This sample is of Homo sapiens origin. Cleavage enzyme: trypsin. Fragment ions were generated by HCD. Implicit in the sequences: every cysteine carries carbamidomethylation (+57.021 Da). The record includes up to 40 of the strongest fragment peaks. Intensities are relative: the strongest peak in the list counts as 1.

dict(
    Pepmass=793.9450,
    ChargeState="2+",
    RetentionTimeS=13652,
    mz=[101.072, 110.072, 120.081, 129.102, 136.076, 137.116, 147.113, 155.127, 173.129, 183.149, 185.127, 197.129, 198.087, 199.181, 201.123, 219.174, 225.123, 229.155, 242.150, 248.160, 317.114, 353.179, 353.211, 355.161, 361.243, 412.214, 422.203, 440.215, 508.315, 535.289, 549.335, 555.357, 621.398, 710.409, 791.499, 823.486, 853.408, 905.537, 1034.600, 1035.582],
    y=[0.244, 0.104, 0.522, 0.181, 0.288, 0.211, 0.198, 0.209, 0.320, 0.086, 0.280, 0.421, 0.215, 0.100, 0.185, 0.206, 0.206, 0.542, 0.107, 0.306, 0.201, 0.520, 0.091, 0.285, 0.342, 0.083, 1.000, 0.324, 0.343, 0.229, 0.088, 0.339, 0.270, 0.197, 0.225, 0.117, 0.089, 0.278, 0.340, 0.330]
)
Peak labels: {"y1 +K": 147.11, "y2 +T": 248.16, "y3 +L": 361.24, "y4 +F": 508.32, "y5 +L": 621.40, "y7 +GI": 791.50, "y8 +N": 905.54, "y9 +E": 1034.60, "b2 +(-17.03)-QI": 225.12, "b3 +Q": 353.18, "b4 +S": 440.22, "b8": 853.41, "y1-18": 129.10, "b4-18": 422.20, "b5-18": 535.29, "a2": 197.13, "internal SL-28": 173.13, "internal SL": 201.12, "internal IQ": 242.15, "Q immonium": 101.07, "F immonium": 120.08}
Proposed peptides: {"(-17.03)-QIQSLENGILFLTK": "99%"}
PTMs: cyclisation to pyroglutamate on the N-terminus; Error: +2.4 ppm; Intensity explained: 63%; Backbone bonds with an ion: 12 of 13; From protein: PAN2-PAN3 deadenylation complex catalytic subunit PAN2 (PAN2, Q504Q3); Protein positions: 121-134; Taxon: Homo sapiens; Precursor neutral mass: 1585.875 Da; Stretches of unproven order: Q1-I2